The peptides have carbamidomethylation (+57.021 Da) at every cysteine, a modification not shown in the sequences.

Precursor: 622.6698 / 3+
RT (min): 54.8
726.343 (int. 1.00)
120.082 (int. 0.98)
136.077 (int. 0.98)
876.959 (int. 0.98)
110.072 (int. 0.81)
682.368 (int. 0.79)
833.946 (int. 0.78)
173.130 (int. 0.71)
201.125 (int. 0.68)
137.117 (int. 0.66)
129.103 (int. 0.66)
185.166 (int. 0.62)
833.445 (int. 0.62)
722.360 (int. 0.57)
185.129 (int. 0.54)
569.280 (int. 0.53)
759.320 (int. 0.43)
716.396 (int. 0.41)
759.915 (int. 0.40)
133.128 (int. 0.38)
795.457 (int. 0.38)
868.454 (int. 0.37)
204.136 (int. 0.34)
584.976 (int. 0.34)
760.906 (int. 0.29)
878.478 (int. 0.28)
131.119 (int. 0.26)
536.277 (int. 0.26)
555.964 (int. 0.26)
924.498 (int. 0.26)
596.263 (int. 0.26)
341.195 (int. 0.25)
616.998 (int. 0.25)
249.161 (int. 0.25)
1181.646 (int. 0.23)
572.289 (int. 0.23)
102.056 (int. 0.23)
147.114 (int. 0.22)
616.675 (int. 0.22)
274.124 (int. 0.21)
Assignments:
* 147.114 = y1 +K
* 204.136 = y2 +G
* 341.195 = y3 +H
* 569.280 = y5 +NN
* 682.368 = y6 +L
* 795.457 = y7 +I
* 924.498 = y8 +E
* 1181.646 = y10 +EK
* 716.396 = y12++ +HI
* 759.915 = y13++ +S
* 833.445 = y14++ +F
* 555.964 = y14+++
* 876.959 = y15++ +S
* 584.976 = y15+++
* 201.125 = b2 +LS
* 572.289 = b5 +FSH
* 536.277 = b9++
* 129.103 = y1-H2O
* 868.454 = y15-NH3++
* 173.130 = a2
* 616.675 = precursor-H2O+++
* 616.998 = precursor-NH3+++
* 102.056 = Imm-E
* 110.072 = Imm-H
* 120.082 = Imm-F
* 833.946 = y14++ 13C
Potential peptides:
#1 LSFSHIEKEILNNHGK	99%
Molecular formula: C83H132N24O25
Calculated monoisotopic mass: 1864.9795 Da
Precursor error: +4.3 ppm
Intensity explained: 64%
Cleavages seen: 13 of 15
Protein: Cyclic GMP-AMP synthase (CGAS, Q8N884)
Location: 377-392
Protein's organism: Homo sapiens
Observed mass: 1864.988 Da

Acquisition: This one is from Homo sapiens. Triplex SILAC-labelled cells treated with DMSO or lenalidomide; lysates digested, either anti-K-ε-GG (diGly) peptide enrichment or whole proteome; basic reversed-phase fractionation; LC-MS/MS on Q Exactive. Protease: trypsin. Fragmentation was carried out by HCD.